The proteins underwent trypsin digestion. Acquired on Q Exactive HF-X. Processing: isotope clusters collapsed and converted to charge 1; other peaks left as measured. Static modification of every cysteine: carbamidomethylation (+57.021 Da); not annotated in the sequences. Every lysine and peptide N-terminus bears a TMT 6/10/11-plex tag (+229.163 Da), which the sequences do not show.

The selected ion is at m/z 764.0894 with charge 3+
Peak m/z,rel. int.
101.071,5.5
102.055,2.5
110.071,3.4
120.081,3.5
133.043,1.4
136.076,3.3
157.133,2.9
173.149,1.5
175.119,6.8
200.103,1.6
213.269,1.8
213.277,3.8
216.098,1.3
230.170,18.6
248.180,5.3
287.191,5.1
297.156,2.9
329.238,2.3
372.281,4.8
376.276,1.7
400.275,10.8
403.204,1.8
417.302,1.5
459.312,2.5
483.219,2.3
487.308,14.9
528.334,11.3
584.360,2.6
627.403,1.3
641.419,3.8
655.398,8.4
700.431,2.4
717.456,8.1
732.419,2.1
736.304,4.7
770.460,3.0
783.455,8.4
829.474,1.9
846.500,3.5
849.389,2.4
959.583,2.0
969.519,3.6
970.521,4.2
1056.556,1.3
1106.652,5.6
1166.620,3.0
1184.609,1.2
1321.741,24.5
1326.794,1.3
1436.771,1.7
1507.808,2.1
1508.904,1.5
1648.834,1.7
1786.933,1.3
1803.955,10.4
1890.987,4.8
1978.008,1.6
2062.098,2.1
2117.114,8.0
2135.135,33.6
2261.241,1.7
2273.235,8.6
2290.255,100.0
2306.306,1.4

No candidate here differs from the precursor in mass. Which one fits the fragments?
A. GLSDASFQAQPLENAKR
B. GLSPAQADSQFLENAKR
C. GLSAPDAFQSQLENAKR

Best fit: B
Ion matches (b and y): 9 for A, 19 for B and 10 for C.

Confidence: 99%
Matched peaks: 2290.255 [p], 1321.741 [y9], 230.170 [intact tag], 487.308 [b3], 400.275 [b2], 1803.955 [y14], 655.398 [b5], 783.455 [b6], 717.456 [y4], 175.119 [y1], 1106.652 [y7], 101.071 [imm. Q], 287.191 [b1], 1890.987 [y15], 372.281 [a2], 970.521 [b8 isotope], 969.519 [b8], 120.081 [imm. F], 846.500 [y5], 297.156 [int. PAQ], 584.360 [b4], 102.055 [imm. E], 459.312 [a3], 700.431 [y4-NH3], 483.219 [int. PAQAD], 1507.808 [y11], 959.583 [y6], 829.474 [y5-NH3], 1436.771 [y10], 1786.933 [y14-NH3], 1056.556 [b9], 627.403 [a5], 1184.609 [b10]